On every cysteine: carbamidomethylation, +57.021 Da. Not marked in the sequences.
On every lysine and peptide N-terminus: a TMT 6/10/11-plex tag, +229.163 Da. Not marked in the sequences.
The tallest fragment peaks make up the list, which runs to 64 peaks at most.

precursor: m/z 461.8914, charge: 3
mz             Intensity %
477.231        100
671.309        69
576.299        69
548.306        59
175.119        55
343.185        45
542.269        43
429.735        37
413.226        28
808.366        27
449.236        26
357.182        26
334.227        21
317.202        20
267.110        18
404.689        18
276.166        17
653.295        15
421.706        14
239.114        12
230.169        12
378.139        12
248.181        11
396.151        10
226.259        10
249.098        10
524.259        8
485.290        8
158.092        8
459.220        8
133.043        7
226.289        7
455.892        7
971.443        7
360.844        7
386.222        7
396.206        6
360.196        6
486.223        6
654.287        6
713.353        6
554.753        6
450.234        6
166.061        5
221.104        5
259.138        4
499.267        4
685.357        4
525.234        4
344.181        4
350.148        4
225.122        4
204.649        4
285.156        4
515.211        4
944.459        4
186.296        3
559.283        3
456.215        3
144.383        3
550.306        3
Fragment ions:
- 175.119: y1+ +R
- 276.166: y2+ +T
- 413.226: y3+ +H
- 542.269: y4+ +E
- 671.309: y5+ +E
- 808.366: y6+ +H
- 404.689: y6++
- 317.202: b1+ +S
- 477.231: b2+ +C
- 576.299: b3+ +V
- 713.353: b4+ +H
- 357.182: b4++
- 421.706: b5++ +E
- 971.443: b6+ +E
- 486.223: b6++
- 554.753: b7++ +H
- 158.092: y1-NH3+
- 259.138: y2-NH3+
- 524.259: y4-H2O+
- 525.234: y4-NH3+
- 653.295: y5-H2O+
- 654.287: y5-NH3+
- 459.220: b2-H2O+
- 449.236: a2+
- 548.306: a3+
- 455.892: p-H2O+++
- 456.215: p-NH3+++
- 221.104: HT-H2O internal
- 239.114: HT internal
- 249.098: HE-H2O internal
- 267.110: HE internal
- 378.139: HEE-H2O internal
- 396.151: HEE internal
- 133.043: C(cam) immonium
- 230.169: cleaved tag
Hits:
#1 SCVHEEHTR (0.99)
Mods: only the fixed ones
Theoretical neutral mass: 1382.6564 Da
Explained intensity: 77%
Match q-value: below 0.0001
Taxon: Homo sapiens
Measured neutral mass: 1382.652 Da

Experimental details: The sample analysed here came from Homo sapiens. Conditions of this sample: strain: SaOS-2; material: osteosarcoma cells; tmt mix: MST4 overexpression and empty vector control, three replicates each. Enzyme used for proteolysis: trypsin. Acquired on Orbitrap Fusion with HCD.